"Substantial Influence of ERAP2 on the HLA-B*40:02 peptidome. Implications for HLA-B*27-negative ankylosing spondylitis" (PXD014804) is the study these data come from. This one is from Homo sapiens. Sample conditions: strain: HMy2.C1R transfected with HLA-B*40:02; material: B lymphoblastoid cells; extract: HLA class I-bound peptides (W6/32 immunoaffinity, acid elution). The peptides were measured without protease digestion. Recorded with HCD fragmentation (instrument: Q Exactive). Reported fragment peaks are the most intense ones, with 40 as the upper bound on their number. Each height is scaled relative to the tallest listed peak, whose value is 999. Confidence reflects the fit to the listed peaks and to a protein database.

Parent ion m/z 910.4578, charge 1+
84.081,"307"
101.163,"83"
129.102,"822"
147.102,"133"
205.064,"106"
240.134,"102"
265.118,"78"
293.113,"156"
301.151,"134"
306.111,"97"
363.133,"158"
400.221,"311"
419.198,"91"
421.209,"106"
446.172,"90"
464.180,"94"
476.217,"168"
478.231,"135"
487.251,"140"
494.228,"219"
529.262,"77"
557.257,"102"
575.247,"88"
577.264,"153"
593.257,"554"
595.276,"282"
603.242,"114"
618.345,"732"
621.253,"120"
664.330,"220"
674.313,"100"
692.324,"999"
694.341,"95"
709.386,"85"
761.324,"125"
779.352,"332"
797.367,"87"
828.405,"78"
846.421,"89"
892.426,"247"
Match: YEKGDVSL - 90%
Chemical formula: C40H63N9O15 | Theoretical neutral mass: 909.4444 Da | Precursor mass error: +6.8 ppm | Explained intensity: 52% | Bonds covered: 6 of 7 | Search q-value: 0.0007 | Order taken from the database: Y1-E2
Annotation: [(84.08, "imm. K-NH3"), (265.12, "a2"), (293.11, "b2"), (301.15, "internal-KGD"), (400.22, "internal-KGDV"), (421.21, "b3"), (478.23, "b4"), (575.25, "b5-H2O"), (593.26, "b5"), (618.35, "y6"), (664.33, "a6"), (674.31, "b6-H2O"), (692.32, "b6"), (779.35, "b7")]
Probably co-isolated: SEVTGM(ox)GTL (1+, m/z 910.42): y5 494.23, y6 595.28, b6 621.25, y7 694.34